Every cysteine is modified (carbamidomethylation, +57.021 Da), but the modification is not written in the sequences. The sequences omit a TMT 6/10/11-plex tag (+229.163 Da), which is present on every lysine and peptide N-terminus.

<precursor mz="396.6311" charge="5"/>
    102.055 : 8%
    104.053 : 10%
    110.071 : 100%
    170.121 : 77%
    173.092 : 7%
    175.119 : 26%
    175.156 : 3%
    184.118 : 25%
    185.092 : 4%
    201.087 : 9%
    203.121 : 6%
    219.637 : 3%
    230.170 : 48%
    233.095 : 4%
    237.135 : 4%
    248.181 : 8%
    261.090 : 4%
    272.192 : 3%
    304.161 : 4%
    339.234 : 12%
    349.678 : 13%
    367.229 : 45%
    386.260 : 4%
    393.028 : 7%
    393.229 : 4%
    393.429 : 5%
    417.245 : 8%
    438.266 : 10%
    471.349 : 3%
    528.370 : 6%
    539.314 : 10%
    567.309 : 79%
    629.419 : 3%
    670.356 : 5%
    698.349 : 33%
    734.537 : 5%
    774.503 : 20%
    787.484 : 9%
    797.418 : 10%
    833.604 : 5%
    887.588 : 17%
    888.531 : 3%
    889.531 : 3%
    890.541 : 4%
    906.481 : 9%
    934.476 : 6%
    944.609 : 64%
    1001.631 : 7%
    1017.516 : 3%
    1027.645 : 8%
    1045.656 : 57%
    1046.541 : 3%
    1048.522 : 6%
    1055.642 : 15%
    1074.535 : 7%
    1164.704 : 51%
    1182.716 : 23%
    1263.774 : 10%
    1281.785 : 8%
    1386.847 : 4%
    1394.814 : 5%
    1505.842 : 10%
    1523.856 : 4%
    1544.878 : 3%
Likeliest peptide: HAEMVHTGLKLER
Chance of being right: 0.99
Alternative assignments: none close
Molecular formula: C81[13C]8H149N23[15N]2O23S; Monoisotopic mass: 1978.1188 Da; Share of listed intensity explained: 82%; Bond coverage: 12 of 12; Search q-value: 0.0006; Protein match: Adenylyl cyclase-associated protein 1 (CAP1, Q01518); Protein positions: 72-84; Neutral mass: 1978.119 Da; Residues whose order the peaks leave open: none
Annotated peaks: {"102.055": "E immonium", "104.053": "M immonium", "110.071": "H immonium", "173.092": "int. AE-CO", "175.119": "y1", "184.118": "b1²⁺", "201.087": "int. AE", "219.637": "b2²⁺", "230.170": "cleaved tag", "233.095": "int. EM-CO", "237.135": "int. VH", "261.090": "int. EM", "304.161": "y2", "339.234": "a1", "349.678": "b4²⁺", "367.229": "b1", "393.028": "prec-H2O⁵⁺", "393.229": "prec-NH3⁵⁺", "393.429": "prec-NH3⁵⁺ isotope", "417.245": "y3", "438.266": "b2", "471.349": "int. LK", "528.370": "int. GLK", "539.314": "a3", "567.309": "b3", "629.419": "int. TGLK", "670.356": "a4", "698.349": "b4", "774.503": "y4", "797.418": "b5", "887.588": "y5", "906.481": "a6", "934.476": "b6", "944.609": "y6", "1017.516": "b7-H2O", "1027.645": "y7-H2O", "1045.656": "y7", "1074.535": "b8-H2O", "1164.704": "y8-H2O", "1182.716": "y8", "1263.774": "y9-H2O", "1281.785": "y9", "1394.814": "y10-H2O", "1523.856": "y11-H2O", "1544.878": "b10-H2O"}

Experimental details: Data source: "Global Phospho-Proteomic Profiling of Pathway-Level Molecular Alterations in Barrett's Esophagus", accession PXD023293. The material is from Homo sapiens. Proteins were cut into peptides with trypsin. The measurements were made on Q Exactive HF-X. Fragment peaks have been charge-reduced to 1+ wherever their charge could be determined.